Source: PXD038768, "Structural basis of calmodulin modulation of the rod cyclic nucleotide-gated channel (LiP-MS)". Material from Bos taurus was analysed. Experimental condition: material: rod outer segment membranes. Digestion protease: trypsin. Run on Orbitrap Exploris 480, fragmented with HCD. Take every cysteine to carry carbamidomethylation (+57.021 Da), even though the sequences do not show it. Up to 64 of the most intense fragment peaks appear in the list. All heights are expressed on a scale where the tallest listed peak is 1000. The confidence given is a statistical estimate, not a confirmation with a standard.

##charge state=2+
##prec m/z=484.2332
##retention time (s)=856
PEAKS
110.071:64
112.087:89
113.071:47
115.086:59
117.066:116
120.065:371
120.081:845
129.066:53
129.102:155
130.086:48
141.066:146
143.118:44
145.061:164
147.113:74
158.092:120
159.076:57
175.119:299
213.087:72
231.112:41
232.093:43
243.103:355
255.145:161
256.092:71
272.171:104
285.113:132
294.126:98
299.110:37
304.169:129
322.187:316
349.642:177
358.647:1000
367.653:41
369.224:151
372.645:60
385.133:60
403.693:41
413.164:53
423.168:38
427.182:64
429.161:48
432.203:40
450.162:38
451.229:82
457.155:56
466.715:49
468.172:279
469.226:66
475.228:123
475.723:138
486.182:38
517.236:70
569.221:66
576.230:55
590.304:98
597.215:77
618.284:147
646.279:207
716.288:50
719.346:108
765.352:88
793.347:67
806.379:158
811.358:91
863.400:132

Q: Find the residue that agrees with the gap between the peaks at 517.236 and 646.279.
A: It works out to 129.043, which fits glutamate (E) (residue mass 129.043).

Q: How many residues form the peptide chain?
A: It contains 8 residues.

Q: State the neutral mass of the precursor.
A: Multiplying (m/z − 1.00728) by 2 gives a neutral mass of 966.452 Da.

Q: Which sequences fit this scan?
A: SGSEREFR
How sure: 98%

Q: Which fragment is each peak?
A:
m/z 112.087: imm. R-NH3
m/z 117.066: a2
m/z 120.081: imm. F
m/z 145.061: b2
m/z 158.092: y1-NH3
m/z 175.119: y1
m/z 232.093: b3
m/z 304.169: y4++
m/z 322.187: y2
m/z 403.693: y6-NH3++
m/z 432.203: y7-NH3++
m/z 451.229: y3
m/z 475.228: p-H2O++
m/z 475.723: p-NH3++
m/z 517.236: b5
m/z 590.304: y4-NH3
m/z 618.284: a6
m/z 646.279: b6
m/z 719.346: y5-NH3
m/z 765.352: a7
m/z 793.347: b7
m/z 806.379: y6-NH3
m/z 863.400: y7-NH3

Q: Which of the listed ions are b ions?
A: b2, b3, b5, b6 and b7.